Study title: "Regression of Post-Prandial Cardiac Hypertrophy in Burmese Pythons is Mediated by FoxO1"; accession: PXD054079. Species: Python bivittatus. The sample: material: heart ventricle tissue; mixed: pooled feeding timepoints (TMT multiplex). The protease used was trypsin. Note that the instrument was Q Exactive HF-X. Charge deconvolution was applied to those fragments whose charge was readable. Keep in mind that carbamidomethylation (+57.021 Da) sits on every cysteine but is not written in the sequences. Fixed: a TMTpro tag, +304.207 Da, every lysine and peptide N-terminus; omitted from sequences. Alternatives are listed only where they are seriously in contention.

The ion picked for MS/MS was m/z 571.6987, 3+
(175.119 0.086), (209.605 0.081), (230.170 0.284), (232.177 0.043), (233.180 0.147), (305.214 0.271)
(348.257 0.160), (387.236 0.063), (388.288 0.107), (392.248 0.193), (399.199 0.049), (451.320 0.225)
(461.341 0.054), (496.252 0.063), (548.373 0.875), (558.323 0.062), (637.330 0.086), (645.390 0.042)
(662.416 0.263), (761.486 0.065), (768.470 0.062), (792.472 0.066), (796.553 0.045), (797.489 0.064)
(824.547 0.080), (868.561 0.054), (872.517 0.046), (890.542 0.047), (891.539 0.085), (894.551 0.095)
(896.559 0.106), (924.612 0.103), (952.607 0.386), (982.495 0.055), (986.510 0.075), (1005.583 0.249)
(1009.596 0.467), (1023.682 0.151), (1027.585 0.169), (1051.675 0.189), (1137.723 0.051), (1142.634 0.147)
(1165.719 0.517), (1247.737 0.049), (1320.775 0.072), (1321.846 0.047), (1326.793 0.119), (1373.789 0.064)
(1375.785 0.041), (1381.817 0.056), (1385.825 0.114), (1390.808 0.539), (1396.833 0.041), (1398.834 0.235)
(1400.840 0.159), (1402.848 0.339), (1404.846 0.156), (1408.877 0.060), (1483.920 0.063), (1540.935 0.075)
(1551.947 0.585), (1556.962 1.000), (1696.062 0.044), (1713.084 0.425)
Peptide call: SKQVNPK - 99%
Chemical formula: C58[13C]21H136N14[15N]6O20
Matched intensity: 37%
Bond coverage: 6 of 6
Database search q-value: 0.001
Neutral mass: 1712.074 Da
Residues whose order the peaks leave open: none
Fragment matches: 305.214 (intact tag); 392.248 (b1); 451.320 (y1); 548.373 (y2); 645.390 (y3-NH3); 662.416 (y3); 761.486 (y4); 796.553 (a2); 824.547 (b2); 872.517 (y5-NH3); 924.612 (a3); 952.607 (b3); 1023.682 (a4); 1051.675 (b4); 1137.723 (a5); 1165.719 (b5); 1321.846 (y6); 1713.084 (p)